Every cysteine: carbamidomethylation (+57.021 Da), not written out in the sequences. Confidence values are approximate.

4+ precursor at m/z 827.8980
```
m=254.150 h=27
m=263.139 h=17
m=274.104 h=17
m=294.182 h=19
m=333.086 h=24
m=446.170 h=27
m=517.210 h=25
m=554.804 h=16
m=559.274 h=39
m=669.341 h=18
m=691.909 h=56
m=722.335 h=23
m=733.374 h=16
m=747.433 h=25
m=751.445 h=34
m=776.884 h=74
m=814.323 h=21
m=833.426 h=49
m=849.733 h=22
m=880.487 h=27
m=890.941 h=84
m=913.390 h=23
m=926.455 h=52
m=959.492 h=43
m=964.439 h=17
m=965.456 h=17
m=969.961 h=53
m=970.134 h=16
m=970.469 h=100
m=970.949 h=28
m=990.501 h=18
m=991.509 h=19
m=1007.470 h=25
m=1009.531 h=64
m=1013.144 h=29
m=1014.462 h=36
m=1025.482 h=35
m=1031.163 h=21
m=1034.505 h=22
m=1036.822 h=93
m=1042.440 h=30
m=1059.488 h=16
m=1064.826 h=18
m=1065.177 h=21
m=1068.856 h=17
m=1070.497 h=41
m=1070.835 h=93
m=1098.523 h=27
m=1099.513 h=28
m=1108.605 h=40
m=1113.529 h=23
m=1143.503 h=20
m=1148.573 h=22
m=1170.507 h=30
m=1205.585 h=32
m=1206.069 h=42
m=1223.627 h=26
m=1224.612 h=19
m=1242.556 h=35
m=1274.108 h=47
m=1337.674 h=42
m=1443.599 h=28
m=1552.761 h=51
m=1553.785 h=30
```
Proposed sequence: VTAEDFVHDVEQSADISQNDVEETSRIFK
Conf.: confident
Other possibilities: n/a
Modified residues: none; Chemical formula: C141H218N38O54; Mass error: +4.5 ppm; Share of listed intensity explained: 63%; Taxon: Homo sapiens; Precursor neutral mass: 3307.563 Da; Order not shown by the fragments: D5-V7, T24-I27, F28-K29
Fragment matches: 970.469: y17^2+ isotope, 1070.835: y28^3+ isotope, 1036.822: y27^3+, 890.941: y15^2+, 776.884: y13^2+, 1009.531: y8, 969.961: y17^2+, 926.455: y16^2+, 1552.761: y13, 833.426: y14^2+, 1274.108: y22^2+, 1337.674: y11, 1070.497: y28^3+, 1108.605: y9, 1014.462: b9, 1025.482: y18-NH3^2+, 1242.556: b11, 751.445: y6, 1205.585: y21^2+, 1013.144: y26^3+, 1098.523: y19^2+, 254.150: b3-H2O, 880.487: y7, 1223.627: y10, 1113.529: b10, 849.733: y22^3+, 991.509: y8-H2O, 294.182: y2, 669.341: y11^2+, 274.104: SAD internal, 733.374: y12^2+, 554.804: y9^2+, 970.134: y25^3+

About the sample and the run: Sample source (organism): Homo sapiens. The sample: strain: U2OS; treatment: hydroxyurea; time: 24 h; extract: His10-SUMO-2 conjugate purification (denaturing). The digestion used trypsin. Note that fragmentation was by HCD.